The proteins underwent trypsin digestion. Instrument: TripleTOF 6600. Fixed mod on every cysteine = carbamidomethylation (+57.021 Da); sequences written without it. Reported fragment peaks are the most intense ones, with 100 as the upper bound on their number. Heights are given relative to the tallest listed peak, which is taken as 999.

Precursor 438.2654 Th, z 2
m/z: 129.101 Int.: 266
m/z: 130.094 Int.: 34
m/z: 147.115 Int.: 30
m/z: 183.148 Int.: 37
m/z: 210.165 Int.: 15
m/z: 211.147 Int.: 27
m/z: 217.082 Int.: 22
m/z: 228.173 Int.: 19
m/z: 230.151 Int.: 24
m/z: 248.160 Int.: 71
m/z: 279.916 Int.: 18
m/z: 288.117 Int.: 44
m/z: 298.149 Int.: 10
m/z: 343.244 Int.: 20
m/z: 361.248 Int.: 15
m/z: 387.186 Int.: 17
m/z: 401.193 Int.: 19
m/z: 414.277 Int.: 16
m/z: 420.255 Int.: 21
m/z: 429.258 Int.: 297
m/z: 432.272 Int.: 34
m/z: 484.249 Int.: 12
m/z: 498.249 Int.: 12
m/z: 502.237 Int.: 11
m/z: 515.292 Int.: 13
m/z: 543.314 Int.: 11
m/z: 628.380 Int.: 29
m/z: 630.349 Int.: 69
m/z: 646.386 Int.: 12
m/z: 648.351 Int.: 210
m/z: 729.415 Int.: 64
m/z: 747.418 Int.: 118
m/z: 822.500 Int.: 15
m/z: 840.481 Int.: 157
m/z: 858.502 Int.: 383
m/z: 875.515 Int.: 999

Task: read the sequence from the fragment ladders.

A precursor at m/z 438.2654 with charge 2+ means a neutral mass of 874.516 Da.

From a start of water plus a proton (19.018), the y ions read from the C-terminal end:
y1 147.115: +128.097 = K
y2 248.160: +101.045 = T
y3 361.248: +113.088 = L/I
y4 432.272: +71.024 = A
y6 648.351: +216.079 = maybe D + T, or E + S; order not shown
y7 747.418: +99.067 = V
Step from the last y ion to MH+: 128.11 = K

From a start of one proton (1.007), the b ions read from the N-terminal end:
b2 228.173: +227.166 = maybe K + V; order not shown
b 515.292: +287.119 = maybe T + W; order not shown
b 628.380: +113.088 = L/I
b 729.415: +101.035 = T
Interval from the last b ion to the full peptide (MH+ less H2O): 128.10 = K

Together the steps give KV[216.079 Da]ALTK, with each open stretch written as its mass. Each L may be isoleucine.

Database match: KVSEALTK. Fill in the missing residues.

216.079 Da is SE, whose residues add up to 216.075.
The peptide's calculated mass is 874.512 Da.

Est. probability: 0.99
Peaks accounted for:
129.101  y1-H2O
147.115  y1
210.165  b2-H2O
211.147  b2-NH3
228.173  b2
230.151  y2-H2O
248.160  y2
288.117  internal SEA
343.244  y3-H2O
361.248  y3
387.186  internal VSEA
414.277  y4-H2O
429.258  precursor-H2O 2+
432.272  y4
498.249  b5-NH3
515.292  b5
543.314  y5-H2O
628.380  b6
630.349  y6-H2O
648.351  y6
729.415  b7
747.418  y7
875.515  precursor